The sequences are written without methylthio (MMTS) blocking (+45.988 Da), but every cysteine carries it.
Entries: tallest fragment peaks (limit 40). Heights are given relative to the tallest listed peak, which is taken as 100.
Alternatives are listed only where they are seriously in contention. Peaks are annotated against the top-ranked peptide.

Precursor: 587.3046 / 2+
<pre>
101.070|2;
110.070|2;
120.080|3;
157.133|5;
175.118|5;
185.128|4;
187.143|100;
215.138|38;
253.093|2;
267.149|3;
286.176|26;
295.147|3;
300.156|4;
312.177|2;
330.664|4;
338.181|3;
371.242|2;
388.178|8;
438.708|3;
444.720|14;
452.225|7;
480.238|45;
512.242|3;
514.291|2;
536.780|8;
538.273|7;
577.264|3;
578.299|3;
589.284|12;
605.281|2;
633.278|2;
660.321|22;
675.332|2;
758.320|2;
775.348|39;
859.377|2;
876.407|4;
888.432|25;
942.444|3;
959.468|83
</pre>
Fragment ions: 175.118 (y1), 338.181 (y2), 452.225 (y3), 589.284 (y4), 660.321 (y5), 330.664 (y5++), 775.348 (y6), 388.178 (y6++), 888.432 (y7), 444.720 (y7++), 959.468 (y8), 480.238 (y8++), 536.780 (y9++), 215.138 (b2), 286.176 (b3), 514.291 (b5), 758.320 (y6-NH3), 942.444 (y8-NH3), 187.143 (a2), 578.299 (p-H2O++), 157.133 (int. IA-CO), 185.128 (int. IA), 300.156 (int. ALD), 110.070 (imm H)
Peptide candidates:
1. TIALDAHNYR	confident
PTMs: none
Elemental formula: C51H80N16O16
Mass error: +0.7 ppm
Explained intensity: 91%
Cleavages seen: 9 of 9
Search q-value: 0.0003
Observed mass: 1172.595 Da
Residues whose order the peaks leave open: none

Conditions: Organism(s): Heligmosomoides polygyrus bakeri. Digestion enzyme: trypsin. Instrument for these spectra: LTQ Orbitrap Elite.